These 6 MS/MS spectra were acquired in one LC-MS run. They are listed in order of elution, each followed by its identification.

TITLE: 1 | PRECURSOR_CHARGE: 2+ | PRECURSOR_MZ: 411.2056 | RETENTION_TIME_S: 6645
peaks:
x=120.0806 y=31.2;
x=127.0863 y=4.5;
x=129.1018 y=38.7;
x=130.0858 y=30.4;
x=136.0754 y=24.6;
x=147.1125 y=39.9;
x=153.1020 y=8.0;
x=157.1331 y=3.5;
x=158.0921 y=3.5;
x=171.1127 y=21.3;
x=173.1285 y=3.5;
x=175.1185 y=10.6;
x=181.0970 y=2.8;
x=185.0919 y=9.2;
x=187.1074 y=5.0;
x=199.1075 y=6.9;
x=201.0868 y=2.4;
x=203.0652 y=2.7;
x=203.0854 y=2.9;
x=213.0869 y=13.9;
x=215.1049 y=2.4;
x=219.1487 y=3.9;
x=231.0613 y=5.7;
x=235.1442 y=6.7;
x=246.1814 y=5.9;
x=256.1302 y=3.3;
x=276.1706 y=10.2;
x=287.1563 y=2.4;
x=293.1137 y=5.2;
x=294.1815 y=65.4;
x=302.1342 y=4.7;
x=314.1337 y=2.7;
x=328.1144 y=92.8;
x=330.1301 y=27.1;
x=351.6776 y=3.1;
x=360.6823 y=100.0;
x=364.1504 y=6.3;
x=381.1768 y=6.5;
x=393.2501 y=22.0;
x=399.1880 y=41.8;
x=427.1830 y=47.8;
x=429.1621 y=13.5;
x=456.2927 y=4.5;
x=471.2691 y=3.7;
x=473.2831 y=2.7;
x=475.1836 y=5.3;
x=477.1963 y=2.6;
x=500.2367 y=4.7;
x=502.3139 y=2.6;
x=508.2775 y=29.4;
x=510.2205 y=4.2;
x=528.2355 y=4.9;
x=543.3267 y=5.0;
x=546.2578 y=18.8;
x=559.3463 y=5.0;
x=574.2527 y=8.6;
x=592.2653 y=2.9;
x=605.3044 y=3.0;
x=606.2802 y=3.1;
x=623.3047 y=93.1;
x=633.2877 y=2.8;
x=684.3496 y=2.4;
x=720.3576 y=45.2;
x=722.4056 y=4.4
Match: TPDDVFK
Est. probability: 99%
Mass error: -0.0 ppm; Order taken from the database: none
Peak assignments:
- 147.1125: y1
- 294.1815: y2
- 393.2501: y3
- 508.2775: y4
- 623.3047: y5
- 720.3576: y6
- 360.6823: y6^2
- 199.1075: b2
- 314.1337: b3
- 429.1621: b4
- 528.2355: b5
- 129.1018: y1-18
- 130.0858: y1-17
- 276.1706: y2-18
- 606.2802: y5-17
- 351.6776: y6-18^2
- 181.0970: b2-18
- 510.2205: b5-18
- 171.1127: a2
- 500.2367: a5
- 185.0919: internal PD-28
- 187.1074: internal DV-28
- 203.0652: internal DD-28
- 213.0869: internal PD
- 215.1049: internal DV
- 231.0613: internal DD
- 328.1144: internal PDD
- 330.1301: internal DDV
- 427.1830: internal PDDV
- 477.1963: internal DDVF
- 574.2527: internal PDDVF
- 120.0806: Imm-F

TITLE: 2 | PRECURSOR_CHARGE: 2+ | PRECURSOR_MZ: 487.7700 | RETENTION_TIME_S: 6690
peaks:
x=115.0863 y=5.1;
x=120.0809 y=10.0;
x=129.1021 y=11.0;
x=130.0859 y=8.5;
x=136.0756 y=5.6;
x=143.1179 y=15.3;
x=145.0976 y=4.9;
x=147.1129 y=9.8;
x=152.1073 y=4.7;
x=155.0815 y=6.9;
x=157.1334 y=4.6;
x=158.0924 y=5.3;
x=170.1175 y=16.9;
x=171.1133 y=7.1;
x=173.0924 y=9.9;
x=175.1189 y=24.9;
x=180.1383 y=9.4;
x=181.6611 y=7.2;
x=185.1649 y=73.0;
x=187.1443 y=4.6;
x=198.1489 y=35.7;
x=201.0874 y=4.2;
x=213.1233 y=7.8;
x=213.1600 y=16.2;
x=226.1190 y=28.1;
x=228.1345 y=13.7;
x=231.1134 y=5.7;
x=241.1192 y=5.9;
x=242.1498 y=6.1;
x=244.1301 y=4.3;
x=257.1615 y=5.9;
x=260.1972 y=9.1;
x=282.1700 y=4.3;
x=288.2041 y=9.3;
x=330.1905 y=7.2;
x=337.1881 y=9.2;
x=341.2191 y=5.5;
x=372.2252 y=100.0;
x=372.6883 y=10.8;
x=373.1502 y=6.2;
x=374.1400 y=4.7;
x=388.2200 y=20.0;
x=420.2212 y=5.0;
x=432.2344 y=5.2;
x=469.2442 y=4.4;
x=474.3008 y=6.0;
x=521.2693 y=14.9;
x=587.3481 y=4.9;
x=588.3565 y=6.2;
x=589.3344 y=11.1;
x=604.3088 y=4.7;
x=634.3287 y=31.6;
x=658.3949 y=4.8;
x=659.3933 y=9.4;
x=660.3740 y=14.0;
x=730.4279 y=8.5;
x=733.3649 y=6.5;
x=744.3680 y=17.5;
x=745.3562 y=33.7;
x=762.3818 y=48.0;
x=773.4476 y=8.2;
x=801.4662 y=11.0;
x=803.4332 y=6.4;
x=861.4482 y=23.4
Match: IVQFDPQK
Est. probability: 99%
Mass error: +2.2 ppm; Order taken from the database: P6-Q7
Peak assignments:
- 147.1129: y1
- 372.2252: y3
- 244.1301: y4^2
- 762.3818: y6
- 861.4482: y7
- 213.1600: b2
- 341.2191: b3
- 129.1021: y1-18
- 130.0859: y1-17
- 257.1615: y2-18
- 469.2442: y4-18
- 744.3680: y6-18
- 745.3562: y6-17
- 372.6883: y6-18^2
- 185.1649: a2
- 226.1190: internal PQ
- 228.1345: internal VQ
- 120.0809: Imm-F

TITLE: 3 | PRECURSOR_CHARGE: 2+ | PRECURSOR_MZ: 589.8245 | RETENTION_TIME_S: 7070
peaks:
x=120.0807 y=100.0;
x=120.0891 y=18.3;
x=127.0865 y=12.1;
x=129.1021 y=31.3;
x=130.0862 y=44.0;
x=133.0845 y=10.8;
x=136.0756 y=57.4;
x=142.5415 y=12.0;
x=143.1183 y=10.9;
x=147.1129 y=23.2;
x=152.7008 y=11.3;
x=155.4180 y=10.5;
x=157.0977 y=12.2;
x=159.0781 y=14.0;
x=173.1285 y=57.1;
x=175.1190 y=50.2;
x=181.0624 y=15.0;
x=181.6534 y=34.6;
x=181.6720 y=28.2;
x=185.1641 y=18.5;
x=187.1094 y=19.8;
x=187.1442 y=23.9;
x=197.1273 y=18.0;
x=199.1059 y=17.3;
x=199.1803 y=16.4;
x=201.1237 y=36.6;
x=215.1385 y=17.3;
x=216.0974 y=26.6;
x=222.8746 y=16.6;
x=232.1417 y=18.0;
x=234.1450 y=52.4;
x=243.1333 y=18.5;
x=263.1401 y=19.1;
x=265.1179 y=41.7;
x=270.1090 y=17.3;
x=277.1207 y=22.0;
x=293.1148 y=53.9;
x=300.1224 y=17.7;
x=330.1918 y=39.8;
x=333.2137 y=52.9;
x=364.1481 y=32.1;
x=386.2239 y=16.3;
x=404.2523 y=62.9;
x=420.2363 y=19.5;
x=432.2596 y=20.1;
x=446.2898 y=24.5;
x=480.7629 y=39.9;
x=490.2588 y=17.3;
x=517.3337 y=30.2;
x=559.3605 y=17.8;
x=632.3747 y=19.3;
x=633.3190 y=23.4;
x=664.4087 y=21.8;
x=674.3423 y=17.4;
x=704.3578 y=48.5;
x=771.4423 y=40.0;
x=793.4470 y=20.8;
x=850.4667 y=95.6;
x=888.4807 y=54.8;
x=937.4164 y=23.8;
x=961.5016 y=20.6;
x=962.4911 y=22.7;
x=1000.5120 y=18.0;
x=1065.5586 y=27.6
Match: LSQGEFIAVSK
Est. probability: 99%
Mass error: +0.1 ppm; Order taken from the database: none
Peak assignments:
- 147.1129: y1
- 234.1450: y2
- 333.2137: y3
- 404.2523: y4
- 517.3337: y5
- 664.4087: y6
- 793.4470: y7
- 850.4667: y8
- 1065.5586: y10
- 201.1237: b2
- 129.1021: y1-18
- 130.0862: y1-17
- 961.5016: y9-17
- 480.7629: y9-18^2
- 173.1285: a2
- 120.0807: Imm-F
Another precursor seems to contribute: YEALATEIDR, charge 2, m/z 590.80; its peaks: y1 175.1190, b2 293.1148, b3 364.1481, y5 633.3190, y6 704.3578, y8 888.4807

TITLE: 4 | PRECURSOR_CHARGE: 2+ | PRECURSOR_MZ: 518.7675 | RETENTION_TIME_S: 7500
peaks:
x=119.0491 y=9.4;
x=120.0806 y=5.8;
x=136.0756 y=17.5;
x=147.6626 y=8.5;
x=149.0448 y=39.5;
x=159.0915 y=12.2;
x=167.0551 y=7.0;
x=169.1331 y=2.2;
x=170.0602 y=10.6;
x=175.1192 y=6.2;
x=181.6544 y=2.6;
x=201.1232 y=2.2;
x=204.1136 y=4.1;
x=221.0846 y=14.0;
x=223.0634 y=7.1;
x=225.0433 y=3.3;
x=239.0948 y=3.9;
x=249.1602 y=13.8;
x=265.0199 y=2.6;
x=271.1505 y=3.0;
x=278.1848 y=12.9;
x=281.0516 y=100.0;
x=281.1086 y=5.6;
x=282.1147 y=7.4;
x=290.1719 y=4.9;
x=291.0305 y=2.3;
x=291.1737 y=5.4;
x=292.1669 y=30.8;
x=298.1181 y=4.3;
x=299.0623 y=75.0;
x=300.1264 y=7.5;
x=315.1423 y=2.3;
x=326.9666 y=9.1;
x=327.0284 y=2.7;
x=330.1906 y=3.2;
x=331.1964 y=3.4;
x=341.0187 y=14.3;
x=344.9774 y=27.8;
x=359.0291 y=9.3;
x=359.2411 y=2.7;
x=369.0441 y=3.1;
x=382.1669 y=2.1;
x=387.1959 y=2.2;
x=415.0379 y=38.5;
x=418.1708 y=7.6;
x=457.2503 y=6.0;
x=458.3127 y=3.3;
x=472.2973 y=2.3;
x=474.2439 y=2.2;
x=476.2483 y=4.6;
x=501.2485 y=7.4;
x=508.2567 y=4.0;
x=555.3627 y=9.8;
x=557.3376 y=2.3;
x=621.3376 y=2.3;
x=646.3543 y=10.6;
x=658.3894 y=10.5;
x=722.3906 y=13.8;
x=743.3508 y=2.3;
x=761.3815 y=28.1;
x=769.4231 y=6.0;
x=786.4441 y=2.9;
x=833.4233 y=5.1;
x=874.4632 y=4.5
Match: WQTLSM[Oxidation]VR
Est. probability: 90%
Mass error: +3.2 ppm; Order taken from the database: W1-Q2, S5-V7
Peak assignments:
- 175.1192: y1
- 508.2567: y4
- 621.3376: y5
- 722.3906: y6
- 315.1423: b2
- 557.3376: y5-64
- 658.3894: y6-64
- 786.4441: y7-64
- 833.4233: y7-17
- 298.1181: b2-17
- 159.0915: Imm-W
Another precursor seems to contribute: YLDGLTAER, charge 2, m/z 519.27; its peaks: y4 476.2483, y6 646.3543, y7 761.3815, y8 874.4632

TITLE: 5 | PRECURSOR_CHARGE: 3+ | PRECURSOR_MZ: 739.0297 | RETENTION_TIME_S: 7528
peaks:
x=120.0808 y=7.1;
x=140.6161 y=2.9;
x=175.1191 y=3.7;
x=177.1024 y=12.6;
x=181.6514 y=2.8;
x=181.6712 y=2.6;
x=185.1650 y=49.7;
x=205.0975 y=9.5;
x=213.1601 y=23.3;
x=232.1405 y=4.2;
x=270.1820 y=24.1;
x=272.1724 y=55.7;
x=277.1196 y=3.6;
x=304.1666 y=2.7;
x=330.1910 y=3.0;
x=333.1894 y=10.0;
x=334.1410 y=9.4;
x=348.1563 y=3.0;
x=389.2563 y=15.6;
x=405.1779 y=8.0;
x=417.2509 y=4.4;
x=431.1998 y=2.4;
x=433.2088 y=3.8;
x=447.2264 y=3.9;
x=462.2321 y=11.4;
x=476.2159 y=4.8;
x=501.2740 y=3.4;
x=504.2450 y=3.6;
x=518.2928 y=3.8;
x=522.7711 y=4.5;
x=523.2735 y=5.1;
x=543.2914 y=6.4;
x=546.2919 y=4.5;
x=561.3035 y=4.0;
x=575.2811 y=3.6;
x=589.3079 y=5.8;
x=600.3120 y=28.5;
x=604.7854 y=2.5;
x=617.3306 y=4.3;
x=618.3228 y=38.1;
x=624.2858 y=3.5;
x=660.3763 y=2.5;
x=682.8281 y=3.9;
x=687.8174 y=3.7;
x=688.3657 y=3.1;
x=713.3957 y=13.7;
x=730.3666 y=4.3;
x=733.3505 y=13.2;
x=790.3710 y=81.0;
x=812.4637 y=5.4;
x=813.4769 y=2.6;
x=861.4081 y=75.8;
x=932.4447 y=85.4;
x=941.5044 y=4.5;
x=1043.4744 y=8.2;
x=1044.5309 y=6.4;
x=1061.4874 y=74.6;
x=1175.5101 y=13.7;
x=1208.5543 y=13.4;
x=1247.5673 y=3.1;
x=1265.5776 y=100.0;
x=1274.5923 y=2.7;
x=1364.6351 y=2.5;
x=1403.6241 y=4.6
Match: VIGLSTGSDDDDVEVIGGVDPR
Est. probability: 90%
Mass error: +0.9 ppm; Order taken from the database: V1-I2, L4-D12, G18-D20
Peak assignments:
- 175.1191: y1
- 272.1724: y2
- 543.2914: y5
- 600.3120: y6
- 713.3957: y7
- 812.4637: y8
- 941.5044: y9
- 213.1601: b2
- 270.1820: b3
- 1175.5101: b12
- 1403.6241: b14
- 185.1650: a2
- 733.3505: precursor-17^3
Another precursor seems to contribute: LVGFEAAGDGVETGR, charge 2, m/z 739.37; its peaks: y2 232.1405, y3 333.1894, b4 417.2509, y4 462.2321, b5 546.2919, y5 561.3035, b6 617.3306, y6 618.3228, b7 688.3657, y8 790.3710, y9 861.4081, y10 932.4447, y11 1061.4874, y12 1208.5543, y13 1265.5776

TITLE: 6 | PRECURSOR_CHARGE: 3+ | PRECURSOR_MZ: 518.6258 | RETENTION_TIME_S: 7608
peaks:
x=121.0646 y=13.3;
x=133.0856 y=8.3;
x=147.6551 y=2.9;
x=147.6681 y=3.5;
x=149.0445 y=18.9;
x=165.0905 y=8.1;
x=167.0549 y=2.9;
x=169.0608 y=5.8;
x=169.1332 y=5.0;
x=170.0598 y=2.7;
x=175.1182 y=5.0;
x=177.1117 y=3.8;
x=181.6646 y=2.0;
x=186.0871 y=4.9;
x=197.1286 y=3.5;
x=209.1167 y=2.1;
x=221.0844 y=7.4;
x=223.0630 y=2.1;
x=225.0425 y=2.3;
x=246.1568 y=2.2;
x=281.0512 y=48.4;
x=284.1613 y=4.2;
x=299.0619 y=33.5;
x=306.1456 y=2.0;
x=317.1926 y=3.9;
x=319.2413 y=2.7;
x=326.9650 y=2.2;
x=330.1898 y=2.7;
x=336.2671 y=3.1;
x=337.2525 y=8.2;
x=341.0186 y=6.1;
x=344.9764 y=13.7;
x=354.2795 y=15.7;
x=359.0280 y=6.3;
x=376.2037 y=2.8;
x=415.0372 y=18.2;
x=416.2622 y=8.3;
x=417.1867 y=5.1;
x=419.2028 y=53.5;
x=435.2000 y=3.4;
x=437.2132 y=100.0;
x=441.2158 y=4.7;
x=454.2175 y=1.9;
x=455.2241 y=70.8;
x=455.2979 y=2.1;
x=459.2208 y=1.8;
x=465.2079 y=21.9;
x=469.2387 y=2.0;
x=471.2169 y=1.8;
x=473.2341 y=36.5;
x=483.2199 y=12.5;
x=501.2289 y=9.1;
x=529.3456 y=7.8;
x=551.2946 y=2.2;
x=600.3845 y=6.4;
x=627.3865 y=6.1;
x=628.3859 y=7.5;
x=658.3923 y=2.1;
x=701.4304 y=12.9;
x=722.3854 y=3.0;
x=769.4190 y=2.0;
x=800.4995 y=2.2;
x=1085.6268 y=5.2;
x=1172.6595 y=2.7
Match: GQPVSPSTVTALVAAR
Est. probability: 90%
Mass error: -1.1 ppm; Order taken from the database: G1-Q2, P3-V4, P6-T8
Peak assignments:
- 175.1182: y1
- 246.1568: y2
- 317.1926: y3
- 416.2622: y4
- 529.3456: y5
- 600.3845: y6
- 701.4304: y7
- 800.4995: y8
- 1085.6268: y11
- 1172.6595: y12
- 186.0871: b2
- 469.2387: b5
- 169.0608: b2-17

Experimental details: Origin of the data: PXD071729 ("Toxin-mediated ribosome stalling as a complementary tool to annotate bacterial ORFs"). This sample is of Mycobacterium tuberculosis H37Rv origin. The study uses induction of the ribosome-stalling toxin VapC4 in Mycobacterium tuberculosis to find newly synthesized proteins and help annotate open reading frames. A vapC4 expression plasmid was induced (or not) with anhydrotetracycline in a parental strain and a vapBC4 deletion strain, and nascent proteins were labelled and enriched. Cleaved with trypsin. Instrument used: Orbitrap Eclipse.